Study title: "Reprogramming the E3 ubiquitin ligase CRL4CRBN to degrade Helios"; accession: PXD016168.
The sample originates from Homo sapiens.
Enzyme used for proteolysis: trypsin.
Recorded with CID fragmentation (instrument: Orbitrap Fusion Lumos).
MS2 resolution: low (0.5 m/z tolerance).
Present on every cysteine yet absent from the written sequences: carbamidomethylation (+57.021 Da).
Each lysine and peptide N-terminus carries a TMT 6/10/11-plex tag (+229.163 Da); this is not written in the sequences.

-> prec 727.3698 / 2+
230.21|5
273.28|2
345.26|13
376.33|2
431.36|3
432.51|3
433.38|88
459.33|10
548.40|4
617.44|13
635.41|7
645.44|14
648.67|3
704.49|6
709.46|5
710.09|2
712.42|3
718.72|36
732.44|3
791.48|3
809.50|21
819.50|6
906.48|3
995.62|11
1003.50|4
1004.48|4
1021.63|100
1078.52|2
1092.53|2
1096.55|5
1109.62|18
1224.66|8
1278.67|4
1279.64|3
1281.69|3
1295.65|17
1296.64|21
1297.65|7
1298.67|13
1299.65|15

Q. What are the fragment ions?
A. 345.26 -> b1 | 376.33 -> y1 | 431.36 -> a2 | 433.38 -> y2 | 459.33 -> b2 | 548.40 -> y3 | 617.44 -> a3 | 635.41 -> y4 | 645.44 -> b3 | 718.72 -> prec-H2O(2+) | 732.44 -> b4 | 809.50 -> y6 | 819.50 -> b5 | 906.48 -> b6 | 995.62 -> y7 | 1003.50 -> b7-H2O | 1021.63 -> b7 | 1078.52 -> b8 | 1092.53 -> y8-NH3 | 1109.62 -> y8

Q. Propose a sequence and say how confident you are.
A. {"DNWSSSDGK": "high"}